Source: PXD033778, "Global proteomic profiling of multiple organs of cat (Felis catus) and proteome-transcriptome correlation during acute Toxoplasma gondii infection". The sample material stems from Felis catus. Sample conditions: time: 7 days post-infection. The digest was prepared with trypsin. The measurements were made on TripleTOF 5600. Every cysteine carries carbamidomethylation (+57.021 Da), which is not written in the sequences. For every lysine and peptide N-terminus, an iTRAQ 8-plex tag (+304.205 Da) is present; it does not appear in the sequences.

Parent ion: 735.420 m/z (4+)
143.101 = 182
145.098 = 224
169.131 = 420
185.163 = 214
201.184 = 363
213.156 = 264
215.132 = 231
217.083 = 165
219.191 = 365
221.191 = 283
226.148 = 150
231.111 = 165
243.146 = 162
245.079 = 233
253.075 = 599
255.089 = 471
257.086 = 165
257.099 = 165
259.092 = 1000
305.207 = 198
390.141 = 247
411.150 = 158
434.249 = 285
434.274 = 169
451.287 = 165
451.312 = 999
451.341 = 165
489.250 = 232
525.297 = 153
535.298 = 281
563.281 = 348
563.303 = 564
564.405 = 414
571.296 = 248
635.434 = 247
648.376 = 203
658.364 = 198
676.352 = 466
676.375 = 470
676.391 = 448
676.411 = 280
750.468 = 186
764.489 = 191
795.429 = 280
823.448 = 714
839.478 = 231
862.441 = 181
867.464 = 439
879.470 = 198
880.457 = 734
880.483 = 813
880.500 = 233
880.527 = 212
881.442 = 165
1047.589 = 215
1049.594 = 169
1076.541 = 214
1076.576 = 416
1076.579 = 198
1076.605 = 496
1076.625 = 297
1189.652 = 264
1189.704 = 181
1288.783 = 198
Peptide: EEIFGPVLVVLETDTLDEAIK
How sure: 99%
Elemental formula: C120[13C]14H220N28[15N]2O42
Calculated mass: 2937.6412 Da
Bond coverage: 10 of 20
Species: Felis catus
Order not shown by the fragments: P6-V7, L8-D17
What each peak is: 451.31 -> y1; 564.41 -> y2; 635.43 -> y3; 764.49 -> y4; 434.25 -> b1; 563.30 -> b2; 676.38 -> b3; 823.45 -> b4; 880.48 -> b5; 1076.61 -> b7; 1049.59 -> y17-H2O++; 658.36 -> b3-H2O; 535.30 -> a2; 648.38 -> a3